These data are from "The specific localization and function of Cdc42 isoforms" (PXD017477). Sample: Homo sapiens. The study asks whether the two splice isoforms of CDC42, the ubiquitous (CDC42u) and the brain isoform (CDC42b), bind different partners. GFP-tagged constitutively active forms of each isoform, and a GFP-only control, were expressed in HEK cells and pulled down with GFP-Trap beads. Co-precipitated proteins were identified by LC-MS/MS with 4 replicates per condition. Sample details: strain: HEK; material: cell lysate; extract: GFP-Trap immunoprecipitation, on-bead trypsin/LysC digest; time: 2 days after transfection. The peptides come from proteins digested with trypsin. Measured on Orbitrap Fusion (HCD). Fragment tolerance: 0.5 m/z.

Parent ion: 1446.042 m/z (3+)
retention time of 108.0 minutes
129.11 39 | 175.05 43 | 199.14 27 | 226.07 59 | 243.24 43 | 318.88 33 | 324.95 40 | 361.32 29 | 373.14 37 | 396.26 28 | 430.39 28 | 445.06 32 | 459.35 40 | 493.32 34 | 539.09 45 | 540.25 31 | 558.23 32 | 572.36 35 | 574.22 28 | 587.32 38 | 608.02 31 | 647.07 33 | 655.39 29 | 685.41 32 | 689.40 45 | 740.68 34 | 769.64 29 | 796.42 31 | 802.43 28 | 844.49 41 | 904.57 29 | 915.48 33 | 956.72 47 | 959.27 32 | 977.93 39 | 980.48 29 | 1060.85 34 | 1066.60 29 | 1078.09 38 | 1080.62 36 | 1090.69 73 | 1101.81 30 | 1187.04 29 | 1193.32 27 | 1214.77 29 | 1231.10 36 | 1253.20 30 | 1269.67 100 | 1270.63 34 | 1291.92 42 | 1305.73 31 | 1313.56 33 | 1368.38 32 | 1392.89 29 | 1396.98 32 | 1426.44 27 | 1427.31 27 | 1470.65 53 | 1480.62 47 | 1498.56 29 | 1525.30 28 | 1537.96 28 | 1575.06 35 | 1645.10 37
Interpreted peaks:
129.11 → y1-H2O or b2++
689.40 → y6
802.43 → y7
1090.69 → y20++
1269.67 → y12
1270.63 → y12 isotope
1313.56 → b11
1396.98 → b26++
1470.65 → b27++
1525.30 → b28-H2O++
Putative IDs:
- KQNEQEQAELDGTSGLAELDPEPTNPFQPIASVIIENEGK | 90%
Mods: none; Chemical formula: C186H295N49O70; Calculated mass: 4335.1030 Da; Cleavages seen: 7 of 39; Protein's organism: Homo sapiens; Precursor neutral mass: 4335.104 Da; Order taken from the database: K1-D11, G12-D20, P21-P26, P29-V33, I35-K40